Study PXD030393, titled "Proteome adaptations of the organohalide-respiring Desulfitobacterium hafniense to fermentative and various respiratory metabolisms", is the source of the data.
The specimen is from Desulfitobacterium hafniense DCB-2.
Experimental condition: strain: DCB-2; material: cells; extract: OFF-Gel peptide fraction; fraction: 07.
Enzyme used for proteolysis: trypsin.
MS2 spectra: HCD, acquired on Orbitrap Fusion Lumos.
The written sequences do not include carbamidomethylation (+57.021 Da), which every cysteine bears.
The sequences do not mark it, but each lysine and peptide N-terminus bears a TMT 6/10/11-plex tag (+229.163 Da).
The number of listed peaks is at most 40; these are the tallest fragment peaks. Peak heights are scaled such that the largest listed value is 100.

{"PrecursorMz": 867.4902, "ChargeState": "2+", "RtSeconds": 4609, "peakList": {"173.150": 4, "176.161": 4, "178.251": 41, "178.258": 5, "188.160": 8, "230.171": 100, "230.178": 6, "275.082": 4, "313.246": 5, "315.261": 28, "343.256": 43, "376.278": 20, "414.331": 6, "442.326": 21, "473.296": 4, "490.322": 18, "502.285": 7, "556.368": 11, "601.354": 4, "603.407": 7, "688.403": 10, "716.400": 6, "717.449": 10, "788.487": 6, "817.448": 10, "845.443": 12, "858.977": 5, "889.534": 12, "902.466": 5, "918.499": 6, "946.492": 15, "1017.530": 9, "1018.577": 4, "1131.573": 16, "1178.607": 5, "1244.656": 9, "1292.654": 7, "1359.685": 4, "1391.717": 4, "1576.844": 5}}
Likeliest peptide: LVNCETANLNK
Match confidence: firm
Also possible: none
Chemical formula: C68[13C]8H130N18[15N]2O23S
Matched intensity: 80%
Backbone bonds with an ion: 10 of 10
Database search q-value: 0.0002
Species: Desulfitobacterium hafniense
Labelled peaks:
376.278 y(1)
490.322 y(2)
603.407 y(3)
717.449 y(4)
788.487 y(5)
889.534 y(6)
1018.577 y(7)
1178.607 y(8)
1292.654 y(9)
1391.717 y(10)
343.256 b(1)
442.326 b(2)
556.368 b(3)
716.400 b(4)
845.443 b(5)
946.492 b(6)
1017.530 b(7)
1131.573 b(8)
1244.656 b(9)
473.296 y(2)-NH3
315.261 a(1)
414.331 a(2)
688.403 a(4)
817.448 a(5)
918.499 a(6)
858.977 precursor-NH3++
275.082 int. NC
230.171 cleaved tag